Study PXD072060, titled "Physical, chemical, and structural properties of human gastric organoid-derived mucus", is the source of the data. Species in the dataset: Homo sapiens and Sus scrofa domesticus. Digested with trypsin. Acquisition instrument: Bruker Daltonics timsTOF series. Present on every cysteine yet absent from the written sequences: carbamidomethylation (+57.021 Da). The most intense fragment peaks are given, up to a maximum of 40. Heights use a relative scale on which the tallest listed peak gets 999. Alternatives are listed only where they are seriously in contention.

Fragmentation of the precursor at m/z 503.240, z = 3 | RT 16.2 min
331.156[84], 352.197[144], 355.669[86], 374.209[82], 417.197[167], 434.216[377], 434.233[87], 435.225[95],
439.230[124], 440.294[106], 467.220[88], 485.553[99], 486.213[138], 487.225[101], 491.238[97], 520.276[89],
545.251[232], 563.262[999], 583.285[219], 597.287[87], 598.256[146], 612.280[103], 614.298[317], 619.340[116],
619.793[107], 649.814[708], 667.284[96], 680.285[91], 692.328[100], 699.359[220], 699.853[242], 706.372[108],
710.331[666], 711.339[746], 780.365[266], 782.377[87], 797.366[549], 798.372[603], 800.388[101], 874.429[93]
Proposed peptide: ITHSSGQSFEQMR
Assignment confidence: very high, 99%
Other possibilities: none in contention
PTMs: none
Formula: C62H98N20O22S
Intensity explained: 60%
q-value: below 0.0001
Species: Homo sapiens
Order taken from the database: I1-H3, S5-G6, Q11-M12
Fragment matches:
563.26 y4
711.34 b7
710.33 y5
798.37 b8
797.37 y6
434.22 y3
780.37 b8-H2O
545.25 y4-H2O
583.29 b6
417.20 y3-NH3
352.20 b3
439.23 b4
692.33 y5-H2O
667.28 b12++
355.67 y5++